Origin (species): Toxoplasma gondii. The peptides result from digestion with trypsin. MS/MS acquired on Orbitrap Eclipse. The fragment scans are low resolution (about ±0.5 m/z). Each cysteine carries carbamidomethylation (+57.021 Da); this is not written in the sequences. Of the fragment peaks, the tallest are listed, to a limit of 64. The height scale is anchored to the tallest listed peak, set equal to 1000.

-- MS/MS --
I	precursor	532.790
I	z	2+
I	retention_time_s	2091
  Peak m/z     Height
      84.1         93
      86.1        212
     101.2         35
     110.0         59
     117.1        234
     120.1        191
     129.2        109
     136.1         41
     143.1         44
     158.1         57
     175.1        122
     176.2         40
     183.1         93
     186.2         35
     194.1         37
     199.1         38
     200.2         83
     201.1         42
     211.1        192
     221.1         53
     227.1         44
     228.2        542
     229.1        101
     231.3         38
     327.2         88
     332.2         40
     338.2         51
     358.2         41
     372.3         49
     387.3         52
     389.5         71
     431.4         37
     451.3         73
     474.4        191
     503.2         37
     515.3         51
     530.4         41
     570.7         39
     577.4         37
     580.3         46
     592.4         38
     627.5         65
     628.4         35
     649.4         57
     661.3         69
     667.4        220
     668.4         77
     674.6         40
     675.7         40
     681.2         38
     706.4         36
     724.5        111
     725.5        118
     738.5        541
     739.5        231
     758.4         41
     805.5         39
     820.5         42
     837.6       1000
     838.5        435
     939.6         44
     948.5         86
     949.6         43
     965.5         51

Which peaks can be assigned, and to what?
86.1 Imm-L/I | 136.1 Imm-Y | 158.1 y1-NH3 | 175.1 y1 | 200.2 a2 | 211.1 b2-NH3 | 228.2 b2 | 327.2 b3 | 338.2 y2 | 451.3 y3 | 474.4 y8-H2O++ | 580.3 y4 | 649.4 y5-H2O | 667.4 y5 | 668.4 y5 isotope | 738.5 y6 | 739.5 y6 isotope | 820.5 y7-NH3 | 837.6 y7 | 838.5 y7 isotope | 948.5 y8-NH3 | 949.6 y8-NH3 isotope | 965.5 y8

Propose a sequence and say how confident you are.
VQVASELYR, very strong, 99%

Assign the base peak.
At m/z 837.6: y7, corresponding to the last 7 residues (VASELYR), charge 1+.

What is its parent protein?
Uncharacterized protein (TGME49_215710, S8EVP9), residues 759 to 767.